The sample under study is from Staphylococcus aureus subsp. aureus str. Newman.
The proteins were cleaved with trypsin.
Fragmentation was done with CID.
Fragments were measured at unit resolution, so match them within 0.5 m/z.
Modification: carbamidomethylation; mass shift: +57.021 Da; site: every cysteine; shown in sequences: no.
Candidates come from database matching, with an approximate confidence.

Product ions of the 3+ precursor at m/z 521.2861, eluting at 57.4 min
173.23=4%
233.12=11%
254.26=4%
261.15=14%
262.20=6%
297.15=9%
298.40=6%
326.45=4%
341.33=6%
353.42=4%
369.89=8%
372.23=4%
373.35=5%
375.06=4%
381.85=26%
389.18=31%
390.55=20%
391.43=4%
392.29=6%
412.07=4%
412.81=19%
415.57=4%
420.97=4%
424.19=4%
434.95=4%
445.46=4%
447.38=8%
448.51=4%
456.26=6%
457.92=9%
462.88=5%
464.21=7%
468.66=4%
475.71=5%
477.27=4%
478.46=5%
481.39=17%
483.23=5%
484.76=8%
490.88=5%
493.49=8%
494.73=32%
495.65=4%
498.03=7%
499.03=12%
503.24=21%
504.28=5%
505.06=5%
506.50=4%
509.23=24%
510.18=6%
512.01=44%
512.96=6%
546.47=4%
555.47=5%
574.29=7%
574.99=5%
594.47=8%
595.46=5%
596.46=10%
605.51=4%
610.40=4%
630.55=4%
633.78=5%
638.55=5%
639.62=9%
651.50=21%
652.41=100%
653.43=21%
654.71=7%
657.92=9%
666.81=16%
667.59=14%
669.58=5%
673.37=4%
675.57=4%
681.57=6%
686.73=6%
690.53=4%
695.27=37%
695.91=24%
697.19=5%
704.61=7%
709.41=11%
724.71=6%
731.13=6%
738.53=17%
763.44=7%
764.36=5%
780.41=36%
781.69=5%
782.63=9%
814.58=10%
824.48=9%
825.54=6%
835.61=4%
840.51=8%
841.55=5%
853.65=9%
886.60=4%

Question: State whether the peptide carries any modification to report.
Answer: Yes. To be listed: a heavy SILAC label on K3 and a heavy SILAC label on K14.

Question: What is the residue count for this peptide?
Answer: It has 14 residues.

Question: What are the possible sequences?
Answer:
1) TQK(+8)DDLDSGIQVVK(+8) (99%)

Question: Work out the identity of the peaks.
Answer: [(254.26, "y2"), (412.81, "b7++"), (481.39, "y4"), (594.47, "y5"), (596.46, "b11-H2O++ or b5"), (651.50, "y6"), (657.92, "y12-H2O++"), (666.81, "y12++"), (709.41, "b6"), (738.53, "y7"), (824.48, "b7"), (853.65, "y8")]

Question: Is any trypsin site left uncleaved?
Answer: Count: 0.

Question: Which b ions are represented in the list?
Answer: b6 and b7.

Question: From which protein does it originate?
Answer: Molybdopterin molybdenumtransferase (moeA, P65407), residues 230 to 243.

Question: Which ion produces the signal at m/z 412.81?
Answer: At m/z 412.81: b7++, corresponding to the first 7 residues (TQKDDLD), charge 2+.